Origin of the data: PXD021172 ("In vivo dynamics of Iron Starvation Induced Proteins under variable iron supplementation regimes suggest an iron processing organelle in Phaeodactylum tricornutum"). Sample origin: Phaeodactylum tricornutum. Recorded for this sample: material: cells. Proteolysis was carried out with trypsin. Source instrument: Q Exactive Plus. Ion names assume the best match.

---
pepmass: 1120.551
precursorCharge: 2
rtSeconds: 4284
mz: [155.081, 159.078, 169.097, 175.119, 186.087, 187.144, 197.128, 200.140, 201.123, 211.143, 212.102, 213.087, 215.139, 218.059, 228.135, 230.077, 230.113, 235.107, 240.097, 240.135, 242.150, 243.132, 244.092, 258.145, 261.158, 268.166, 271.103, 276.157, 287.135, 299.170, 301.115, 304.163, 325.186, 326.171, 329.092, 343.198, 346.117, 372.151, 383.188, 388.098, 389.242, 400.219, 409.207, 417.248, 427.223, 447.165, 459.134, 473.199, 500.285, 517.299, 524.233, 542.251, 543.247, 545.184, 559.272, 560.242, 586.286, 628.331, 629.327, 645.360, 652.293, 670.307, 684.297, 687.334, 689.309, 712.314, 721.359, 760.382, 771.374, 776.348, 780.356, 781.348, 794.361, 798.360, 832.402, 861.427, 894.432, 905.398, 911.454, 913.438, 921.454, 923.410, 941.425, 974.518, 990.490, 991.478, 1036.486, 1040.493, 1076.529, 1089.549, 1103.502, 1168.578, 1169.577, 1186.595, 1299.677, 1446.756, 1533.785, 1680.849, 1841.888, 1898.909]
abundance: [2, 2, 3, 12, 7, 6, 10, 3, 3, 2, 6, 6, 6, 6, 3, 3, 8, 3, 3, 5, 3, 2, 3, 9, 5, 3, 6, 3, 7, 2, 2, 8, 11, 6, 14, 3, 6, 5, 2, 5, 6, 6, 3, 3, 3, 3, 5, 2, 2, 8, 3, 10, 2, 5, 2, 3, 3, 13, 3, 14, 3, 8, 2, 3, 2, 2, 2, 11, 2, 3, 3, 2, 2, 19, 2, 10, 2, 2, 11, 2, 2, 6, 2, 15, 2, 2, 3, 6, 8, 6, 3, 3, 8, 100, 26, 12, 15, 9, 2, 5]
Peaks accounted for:
mz,ion
186.087,int QG
187.144,a2
197.128,b2-H2O
211.143,int LP
212.102,int TQ-H2O
213.087,int PD
215.139,b2
218.059,int GC[+57.0215]
230.113,int TQ
235.107,int FS
242.150,int QI
244.092,int DQ
258.145,y2-H2O
276.157,y2
287.135,int TQG
325.186,b3-H2O
326.171,b3-NH3
343.198,b3
346.117,int QGC[+57.0215]
372.151,int DQQ
383.188,b4-NH3
389.242,y3
400.219,b4
427.223,int PDLT
447.165,int TQGC[+57.0215]
473.199,int TDQQ
517.299,y4
542.251,int PDLTD
560.242,b5
628.331,y5-NH3
645.360,y5
670.307,int PDLTDQ
689.309,b6-H2O
760.382,y6
776.348,b7-H2O
794.361,b7
832.402,y14-NH3²⁺
861.427,y7
923.410,b8-H2O
941.425,b8
974.518,y8
1036.486,b9-H2O
1089.549,y9
1168.578,y10-H2O
1169.577,y10-NH3
1186.595,y10
1299.677,y11
1446.756,y12
1533.785,y13
1680.849,y14
Potential peptides:
1. LTQGC[+57.0215]FSFLPDLTDQQIEK (99%)
Calculated monoisotopic mass: 2239.0831 Da
Explained intensity: 68%
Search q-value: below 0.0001
Source protein: Multifunctional fusion protein (rbcS, Q9TK51)
Species: Phaeodactylum tricornutum
Order not shown by the fragments: L1-T2, E18-K19